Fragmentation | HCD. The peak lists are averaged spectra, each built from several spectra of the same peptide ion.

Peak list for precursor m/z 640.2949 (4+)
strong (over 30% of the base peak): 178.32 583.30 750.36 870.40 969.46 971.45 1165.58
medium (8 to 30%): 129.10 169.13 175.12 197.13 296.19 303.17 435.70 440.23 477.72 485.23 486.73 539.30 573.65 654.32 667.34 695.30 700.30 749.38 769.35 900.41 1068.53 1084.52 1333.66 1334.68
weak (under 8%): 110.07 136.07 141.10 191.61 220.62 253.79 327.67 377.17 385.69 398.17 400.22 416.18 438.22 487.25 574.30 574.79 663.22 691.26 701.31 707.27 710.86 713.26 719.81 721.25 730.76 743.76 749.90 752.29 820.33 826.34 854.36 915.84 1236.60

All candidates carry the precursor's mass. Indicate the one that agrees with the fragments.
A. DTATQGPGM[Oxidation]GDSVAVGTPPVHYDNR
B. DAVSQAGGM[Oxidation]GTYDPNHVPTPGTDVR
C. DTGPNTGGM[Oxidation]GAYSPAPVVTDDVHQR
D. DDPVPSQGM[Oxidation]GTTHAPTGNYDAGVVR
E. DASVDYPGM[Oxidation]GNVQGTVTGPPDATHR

Answer: C
Matched b and y ion counts: 2 for A, 1 for B, 18 for C, 2 for D and 1 for E.

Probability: 98%
Fragment matches: H immonium 110.07, Y immonium 136.07, int. PV-28 169.13, y1 175.12, int. PV 197.13, y3(2+) 220.62, int. PVV 296.19, y2 303.17, y5(2+) 327.67, y7(2+) 435.70, y3 440.23, y8(2+) 485.23, y4 539.30, y10(2+) 583.30, y5 654.32, y12(2+) 667.34, y13(2+) 710.86, y6 769.35, y7 870.40, y8 969.46, y9 1068.53, y10 1165.58, y12 1333.66, y12 iso1 1334.68